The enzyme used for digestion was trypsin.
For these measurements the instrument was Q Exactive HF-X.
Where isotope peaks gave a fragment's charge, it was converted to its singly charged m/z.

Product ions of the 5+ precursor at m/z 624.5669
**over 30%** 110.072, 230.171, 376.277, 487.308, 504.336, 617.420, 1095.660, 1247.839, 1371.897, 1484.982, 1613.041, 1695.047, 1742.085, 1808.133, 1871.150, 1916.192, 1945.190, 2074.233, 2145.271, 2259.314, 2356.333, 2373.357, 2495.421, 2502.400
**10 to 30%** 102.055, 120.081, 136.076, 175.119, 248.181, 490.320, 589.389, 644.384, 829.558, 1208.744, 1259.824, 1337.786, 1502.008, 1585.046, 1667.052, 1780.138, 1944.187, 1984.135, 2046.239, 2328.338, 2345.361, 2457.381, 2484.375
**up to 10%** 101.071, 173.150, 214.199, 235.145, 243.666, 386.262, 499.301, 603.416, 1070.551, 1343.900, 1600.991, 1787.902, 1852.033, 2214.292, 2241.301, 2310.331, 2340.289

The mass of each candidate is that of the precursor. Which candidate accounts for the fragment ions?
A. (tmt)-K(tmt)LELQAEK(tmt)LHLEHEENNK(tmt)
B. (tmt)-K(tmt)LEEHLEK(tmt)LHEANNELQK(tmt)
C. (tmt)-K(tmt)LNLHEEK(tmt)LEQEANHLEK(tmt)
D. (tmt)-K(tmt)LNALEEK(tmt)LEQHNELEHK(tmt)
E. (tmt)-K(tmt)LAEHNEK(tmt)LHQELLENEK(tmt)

Candidate B. How many b and y ions does each candidate match? 3 for A, 15 for B, 1 for C, 1 for D and 2 for E.

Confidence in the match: 98%
Fragment assignments: 101.071 [imm. Q], 102.055 [imm. E], 110.072 [imm. H], 230.171 [whole tag], 376.277 [y1], 487.308 [y2-NH3], 504.336 [y2], 617.420 [y3], 829.558 [b3], 1095.660 [b5], 1208.744 [b6], 1337.786 [b7], 1667.052 [a8], 1695.047 [b8], 1780.138 [a9], 1808.133 [b9], 1945.190 [b10], 2046.239 [a11], 2074.233 [b11], 2145.271 [b12], 2241.301 [b13-H2O], 2259.314 [b13], 2345.361 [a14], 2356.333 [b14-NH3], 2373.357 [b14], 2484.375 [b15-H2O], 2502.400 [b15]